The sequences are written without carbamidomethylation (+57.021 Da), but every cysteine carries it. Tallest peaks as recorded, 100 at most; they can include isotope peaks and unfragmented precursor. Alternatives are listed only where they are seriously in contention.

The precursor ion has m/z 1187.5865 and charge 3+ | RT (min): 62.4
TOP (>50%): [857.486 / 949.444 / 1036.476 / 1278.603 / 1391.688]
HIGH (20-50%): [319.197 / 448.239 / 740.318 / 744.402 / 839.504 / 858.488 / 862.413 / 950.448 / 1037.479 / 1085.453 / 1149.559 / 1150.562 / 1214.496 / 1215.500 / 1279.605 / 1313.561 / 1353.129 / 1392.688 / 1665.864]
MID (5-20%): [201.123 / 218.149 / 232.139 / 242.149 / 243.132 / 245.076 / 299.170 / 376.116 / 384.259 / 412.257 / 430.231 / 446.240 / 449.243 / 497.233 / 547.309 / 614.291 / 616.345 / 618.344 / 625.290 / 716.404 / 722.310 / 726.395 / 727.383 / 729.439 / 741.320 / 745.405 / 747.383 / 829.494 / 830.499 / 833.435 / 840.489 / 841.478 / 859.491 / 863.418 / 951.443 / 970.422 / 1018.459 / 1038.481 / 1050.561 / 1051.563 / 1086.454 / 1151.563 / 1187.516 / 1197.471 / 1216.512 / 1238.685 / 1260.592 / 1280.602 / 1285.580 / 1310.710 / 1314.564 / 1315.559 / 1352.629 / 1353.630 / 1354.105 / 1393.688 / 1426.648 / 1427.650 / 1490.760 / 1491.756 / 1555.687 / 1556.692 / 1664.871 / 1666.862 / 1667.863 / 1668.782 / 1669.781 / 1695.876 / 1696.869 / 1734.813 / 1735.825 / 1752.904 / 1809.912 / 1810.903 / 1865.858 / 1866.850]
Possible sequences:
  IQGIGAGFIPGNLDQDVMDEVIEISSDEAVETAK (confident)
Theoretical neutral mass: 3559.7240 Da
Intensity explained: 67%
Bonds covered: 21 of 33
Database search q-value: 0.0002
Stretches of unproven order: I1-Q2, G5-F8, P10-L13, D14-V17, D19-E20, A33-K34
Peak labels:
- y2, 218.149
- y3, 319.197
- y4, 448.239
- y5, 547.309
- y6, 618.344
- y7, 747.383
- y8, 862.413
- y9, 949.444
- y10, 1036.476
- y11, 1149.559
- y12, 1278.603
- y13, 1391.688
- y14, 1490.760
- y16, 1734.813
- y17, 1865.858
- y25 2+, 1352.629
- b2, 242.149
- b3, 299.170
- b4, 412.257
- b8, 744.402
- b9, 857.486
- b13, 1238.685
- b17, 1695.876
- y2-NH3, 201.123
- y4-H2O, 430.231
- y10-H2O, 1018.459
- y12-H2O, 1260.592
- b8-H2O, 726.395
- a4, 384.259
- a8, 716.404
- a9, 829.494
- a17, 1667.863
- int. IE, 243.132
- int. DE, 245.076
- int. MDE, 376.116
- int. PGNLD, 497.233
- int. PGNLDQ, 625.290
- y4 iso1, 449.243
- b8 iso1, 745.405
- a9 iso1, 830.499
- b9 iso1, 858.488
- b9 iso2, 859.491
- y8 iso1, 863.418
- y9 iso1, 950.448
- y9 iso2, 951.443
- y10 iso1, 1037.479
- y10 iso2, 1038.481
- y11 iso1, 1150.562
- y11 iso2, 1151.563
- y12 iso1, 1279.605
- y12 iso2, 1280.602
- y25 2+ iso1, 1353.129
- y25 2+ iso2, 1353.630
- y13 iso1, 1392.688
- y13 iso2, 1393.688
- y14 iso1, 1491.756
- b17 iso1, 1696.869
- y16 iso1, 1735.825
- y17 iso1, 1866.850

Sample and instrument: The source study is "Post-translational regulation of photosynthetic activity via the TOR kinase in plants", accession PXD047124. Derived from Nicotiana benthamiana. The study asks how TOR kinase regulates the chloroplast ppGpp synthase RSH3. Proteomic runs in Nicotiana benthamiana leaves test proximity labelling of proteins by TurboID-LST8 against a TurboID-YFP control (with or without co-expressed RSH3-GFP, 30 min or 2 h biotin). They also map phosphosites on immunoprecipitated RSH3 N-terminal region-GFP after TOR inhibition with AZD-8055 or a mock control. Experimental condition: material: leaf; treatment: biotin labelling; time: 30 min; extract: streptavidin enrichment of biotinylated proteins. For digestion, trypsin was used. MS2 spectra: HCD, acquired on Q Exactive.